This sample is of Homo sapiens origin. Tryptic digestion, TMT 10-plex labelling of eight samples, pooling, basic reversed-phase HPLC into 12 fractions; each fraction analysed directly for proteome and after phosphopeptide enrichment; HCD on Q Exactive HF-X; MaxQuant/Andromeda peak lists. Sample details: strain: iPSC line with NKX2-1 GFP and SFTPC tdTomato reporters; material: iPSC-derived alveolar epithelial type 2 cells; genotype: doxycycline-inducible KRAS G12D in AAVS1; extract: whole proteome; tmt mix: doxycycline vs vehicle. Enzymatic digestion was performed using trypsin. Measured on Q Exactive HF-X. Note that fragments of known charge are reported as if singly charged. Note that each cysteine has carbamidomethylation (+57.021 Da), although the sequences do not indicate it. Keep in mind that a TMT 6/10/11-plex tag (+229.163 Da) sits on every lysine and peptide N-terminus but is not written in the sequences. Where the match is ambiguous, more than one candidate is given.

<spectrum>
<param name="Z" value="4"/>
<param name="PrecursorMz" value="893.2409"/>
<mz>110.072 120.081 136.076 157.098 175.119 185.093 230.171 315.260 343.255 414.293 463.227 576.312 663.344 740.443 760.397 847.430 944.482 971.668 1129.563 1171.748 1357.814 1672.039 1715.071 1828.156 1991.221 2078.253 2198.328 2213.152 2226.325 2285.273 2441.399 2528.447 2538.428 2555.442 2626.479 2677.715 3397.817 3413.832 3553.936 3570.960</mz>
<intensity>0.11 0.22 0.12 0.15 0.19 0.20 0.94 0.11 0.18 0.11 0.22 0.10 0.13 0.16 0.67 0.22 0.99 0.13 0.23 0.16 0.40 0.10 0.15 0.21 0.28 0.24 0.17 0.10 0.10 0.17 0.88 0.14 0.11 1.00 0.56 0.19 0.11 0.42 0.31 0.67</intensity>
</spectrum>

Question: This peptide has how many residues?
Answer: 28 residues in total.

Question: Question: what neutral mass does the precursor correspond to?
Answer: Taking the proton mass 1.00728 off the m/z and then multiplying by 4 gives 3568.934 Da.

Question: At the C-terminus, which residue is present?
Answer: Arginine, R.

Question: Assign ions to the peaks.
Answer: {"175.119": "y(1)", "463.227": "y(5)", "576.312": "y(6)", "663.344": "y(7)", "760.397": "y(8)", "847.430": "y(9)", "944.482": "y(10)", "1129.563": "y(12)", "2213.152": "y(19)", "343.255": "b(1)", "414.293": "b(2)", "971.668": "b(5)", "1171.748": "b(7)", "1357.814": "b(9)", "1715.071": "b(10)", "1828.156": "b(11)", "1991.221": "b(12)", "2078.253": "b(13)", "2441.399": "b(16)", "2555.442": "b(17)", "2626.479": "b(18)", "2538.428": "b(17)-NH3", "315.260": "a(1)", "157.098": "internal PS-CO", "185.093": "internal PS", "120.081": "immonium F", "136.076": "immonium Y", "230.171": "intact tag"}

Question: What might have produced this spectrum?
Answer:
- LASIKAEADKIYSFTDNAPSPSIGGSSR: firm